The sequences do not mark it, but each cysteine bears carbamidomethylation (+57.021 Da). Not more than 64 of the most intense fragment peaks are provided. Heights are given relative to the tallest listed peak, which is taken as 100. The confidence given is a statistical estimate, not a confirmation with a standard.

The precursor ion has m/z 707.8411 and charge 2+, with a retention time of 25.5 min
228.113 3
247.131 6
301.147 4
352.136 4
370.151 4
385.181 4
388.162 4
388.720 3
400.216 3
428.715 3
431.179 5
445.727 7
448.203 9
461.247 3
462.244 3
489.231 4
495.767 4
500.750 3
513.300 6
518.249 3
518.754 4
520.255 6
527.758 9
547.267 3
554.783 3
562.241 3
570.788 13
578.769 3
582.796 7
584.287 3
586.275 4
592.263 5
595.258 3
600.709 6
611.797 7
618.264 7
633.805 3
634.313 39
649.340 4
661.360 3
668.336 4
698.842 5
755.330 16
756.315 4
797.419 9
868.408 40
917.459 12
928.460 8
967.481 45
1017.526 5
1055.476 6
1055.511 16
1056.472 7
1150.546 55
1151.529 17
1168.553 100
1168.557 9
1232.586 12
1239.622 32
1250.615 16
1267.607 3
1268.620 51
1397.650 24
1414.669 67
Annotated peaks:
- 1414.669: p
- 1150.546: b10-H2O
- 967.481: b8
- 868.408: b7
- 634.313: b11^2
- 1239.622: a11
- 1151.529: b10-NH3
- 755.330: b6
- 1250.615: b11-NH3
- 797.419: y7
- 448.203: y4
- 527.758: b9^2
- 1168.557: b10
- 928.460: y8
- 582.796: y10^2
- 618.264: b5
- 247.131: y2
- 431.179: y4-NH3
- 698.842: p-H2O^2
- 370.151: b3-H2O
- 388.162: b3
- 518.754: b9-H2O^2
- 547.267: y5
- 1267.607: b11
- 400.216: int(VSNV)
Interpretation: YSHVMHIVSNVE [0.99]
PTMs: none | Formula: C62H95N17O19S | Theoretical neutral mass: 1413.6711 Da | Precursor mass error: -2.4 ppm | Cleavages seen: 10 of 11 | Protein: Anthranilate synthase component 1 (trpE, A0A0H3C9J6) | Residues: 388-399 | Protein's organism: Caulobacter vibrioides | Neutral mass: 1413.668 Da | Termini: one end was not made by the enzyme

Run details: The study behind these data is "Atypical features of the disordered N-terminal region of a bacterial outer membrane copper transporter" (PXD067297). Derived from Caulobacter vibrioides NA1000. Caulobacter vibrioides strains with mutated or truncated PcoB (outer membrane copper transporter) and PcoA were compared by proteomics of periplasmic/outer membrane fractions. The study asks how the PcoB N-terminal domain affects PcoA and PcoB abundance and stability. Sample details: strain: NA1000; medium: PYE. The proteins underwent trypsin digestion. Measured on timsTOF Pro.